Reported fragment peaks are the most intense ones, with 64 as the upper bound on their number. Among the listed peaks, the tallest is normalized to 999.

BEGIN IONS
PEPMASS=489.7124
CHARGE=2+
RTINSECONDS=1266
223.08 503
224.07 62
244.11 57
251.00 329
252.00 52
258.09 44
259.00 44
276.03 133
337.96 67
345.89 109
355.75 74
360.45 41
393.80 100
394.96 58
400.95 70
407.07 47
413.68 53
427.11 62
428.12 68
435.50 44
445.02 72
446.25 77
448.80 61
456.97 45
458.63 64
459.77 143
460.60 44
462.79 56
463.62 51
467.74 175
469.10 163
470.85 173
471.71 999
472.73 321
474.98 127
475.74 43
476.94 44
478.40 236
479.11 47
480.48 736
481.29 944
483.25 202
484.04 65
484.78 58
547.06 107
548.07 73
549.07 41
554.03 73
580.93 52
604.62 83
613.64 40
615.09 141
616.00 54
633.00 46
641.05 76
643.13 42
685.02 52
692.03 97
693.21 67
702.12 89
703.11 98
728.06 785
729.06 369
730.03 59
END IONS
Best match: SYSSYDTR
Chance of being right: 95%
Formula: C41H59N11O17 | Precursor error: +1.2 ppm | Matched intensity: 34% | Observed mass: 977.410 Da | Order taken from the database: S1-Y2, S4-D6, T7-R8
Peak annotations: 276.03 [y2], 728.06 [y6], 251.00 [b2], 337.96 [b3], 703.11 [b6], 258.09 [y2-H2O], 259.00 [y2-NH3], 407.07 [b4-H2O], 223.08 [a2], 480.48 [precursor-H2O²⁺], 729.06 [y6 M+1]

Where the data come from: The protease used was trypsin. Fragmentation was carried out by CID. Low-resolution MS/MS; allow 0.5 m/z on fragment masses.